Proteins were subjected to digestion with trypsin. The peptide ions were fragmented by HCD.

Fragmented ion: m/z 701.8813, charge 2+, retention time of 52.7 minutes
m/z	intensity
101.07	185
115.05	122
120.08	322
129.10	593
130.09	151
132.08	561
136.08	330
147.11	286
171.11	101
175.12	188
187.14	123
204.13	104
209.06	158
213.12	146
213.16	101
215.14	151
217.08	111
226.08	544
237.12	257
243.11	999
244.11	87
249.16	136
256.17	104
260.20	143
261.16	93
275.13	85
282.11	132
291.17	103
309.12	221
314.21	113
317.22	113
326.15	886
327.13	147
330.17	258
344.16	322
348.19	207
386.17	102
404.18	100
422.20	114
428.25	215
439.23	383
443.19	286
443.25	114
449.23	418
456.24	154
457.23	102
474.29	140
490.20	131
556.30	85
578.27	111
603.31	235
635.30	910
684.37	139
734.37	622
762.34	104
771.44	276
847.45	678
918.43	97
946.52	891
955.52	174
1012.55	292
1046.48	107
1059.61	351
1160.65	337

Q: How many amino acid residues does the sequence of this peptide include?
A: Peptide length = 14 residues.

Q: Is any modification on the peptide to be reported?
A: No.

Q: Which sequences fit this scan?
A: NQTIVLVGETGSGK
Confidence: confident, 99%

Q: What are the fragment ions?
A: [(147.11, "y1"), (204.13, "y2"), (291.17, "y3"), (348.19, "y4"), (449.23, "y5"), (578.27, "y6"), (635.30, "y7"), (734.37, "y8"), (847.45, "y9"), (946.52, "y10"), (1059.61, "y11"), (1160.65, "y12"), (243.11, "b2"), (344.16, "b3"), (129.10, "y1-H2O"), (130.09, "y1-NH3"), (226.08, "b2-NH3"), (326.15, "b3-H2O"), (327.13, "b3-NH3"), (439.23, "b4-H2O"), (187.14, "internal-TI-CO"), (213.16, "internal-IV"), (215.14, "internal-TI"), (314.21, "internal-TIV"), (101.07, "Imm-Q")]

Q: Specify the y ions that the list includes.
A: y1, y2, y3, y4, y5, y6, y7, y8, y9, y10, y11 and y12.

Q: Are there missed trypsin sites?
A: No missed cleavages.